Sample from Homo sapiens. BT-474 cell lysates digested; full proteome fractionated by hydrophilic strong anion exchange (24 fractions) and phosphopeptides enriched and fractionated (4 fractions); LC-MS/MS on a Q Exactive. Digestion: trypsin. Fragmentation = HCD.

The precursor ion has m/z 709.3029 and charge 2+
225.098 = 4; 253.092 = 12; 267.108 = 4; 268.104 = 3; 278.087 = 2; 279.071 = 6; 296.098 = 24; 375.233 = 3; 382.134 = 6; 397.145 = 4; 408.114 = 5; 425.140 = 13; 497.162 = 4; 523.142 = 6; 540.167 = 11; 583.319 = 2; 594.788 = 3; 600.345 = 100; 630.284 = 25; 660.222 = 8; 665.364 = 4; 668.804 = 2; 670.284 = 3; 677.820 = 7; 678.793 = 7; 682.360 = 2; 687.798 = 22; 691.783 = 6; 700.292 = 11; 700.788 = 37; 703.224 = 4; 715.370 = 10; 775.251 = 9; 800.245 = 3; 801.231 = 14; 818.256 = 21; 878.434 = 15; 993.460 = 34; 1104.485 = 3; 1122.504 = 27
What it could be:
#1 (carb)-DHEDYDPQTVR | very high
Mods: carbamylation on the N-terminus
Monoisotopic mass: 1416.5906 Da
Precursor error: +0.5 ppm
Identified fragments:
225.098 = 4 <?>; 253.092 = 12 <?>; 267.108 = 4 <int(HE)>; 268.104 = 3 <a2>; 278.087 = 2 <b2-H2O>; 279.071 = 6 <?>; 296.098 = 24 <b2>; 375.233 = 3 <y3>; 382.134 = 6 <int(HED)>; 397.145 = 4 <a3>; 408.114 = 5 <?>; 425.140 = 13 <b3>; 497.162 = 4 <?>; 523.142 = 6 <?>; 540.167 = 11 <b4>; 583.319 = 2 <y5-NH3>; 594.788 = 3 <?>; 600.345 = 100 <y5>; 630.284 = 25 <y10++>; 660.222 = 8 <?>; 665.364 = 4 <?>; 668.804 = 2 <?>; 670.284 = 3 <?>; 677.820 = 7 <?>; 678.793 = 7 <?>; 682.360 = 2 <?>; 687.798 = 22 <?>; 691.783 = 6 <?>; 700.292 = 11 <precursor-H2O++>; 700.788 = 37 <precursor-NH3++>; 703.224 = 4 <b5>; 715.370 = 10 <y6>; 775.251 = 9 <?>; 800.245 = 3 <b6-H2O>; 801.231 = 14 <?>; 818.256 = 21 <b6>; 878.434 = 15 <y7>; 993.460 = 34 <y8>; 1104.485 = 3 <y9-H2O>; 1122.504 = 27 <y9>